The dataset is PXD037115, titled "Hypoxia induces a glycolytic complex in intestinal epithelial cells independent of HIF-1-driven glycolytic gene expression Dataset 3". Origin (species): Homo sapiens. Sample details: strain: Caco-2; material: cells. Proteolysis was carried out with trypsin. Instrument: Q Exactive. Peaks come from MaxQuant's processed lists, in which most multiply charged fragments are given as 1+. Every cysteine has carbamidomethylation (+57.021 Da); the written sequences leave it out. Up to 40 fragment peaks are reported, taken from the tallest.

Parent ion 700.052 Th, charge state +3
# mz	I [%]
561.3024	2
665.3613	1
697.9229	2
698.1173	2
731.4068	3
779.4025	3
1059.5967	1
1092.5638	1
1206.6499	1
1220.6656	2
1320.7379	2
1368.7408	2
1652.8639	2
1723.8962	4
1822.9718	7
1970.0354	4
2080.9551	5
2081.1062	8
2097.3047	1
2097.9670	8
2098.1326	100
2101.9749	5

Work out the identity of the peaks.
y5 665.3613, y6 +N 779.4025, y9 +AEL 1092.5638, y10 +K 1220.6656, y14 1652.8639, y15 +A 1723.8962, y17 +FV 1970.0354, b5 561.3024, b7 +GI 731.4068, b11 1206.6499, b16 1822.9718, b10-H2O 1059.5967, precursor 2098.1326

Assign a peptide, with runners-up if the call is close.
KFVADGIFKAELNEFLTR (confidence 99%)

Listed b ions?
b5, b7, b11 and b16.

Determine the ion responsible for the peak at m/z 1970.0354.
Identity of m/z 1970.0354: y17 - the last 17 residues (FVADGIFKAELNEFLTR), charge 1+.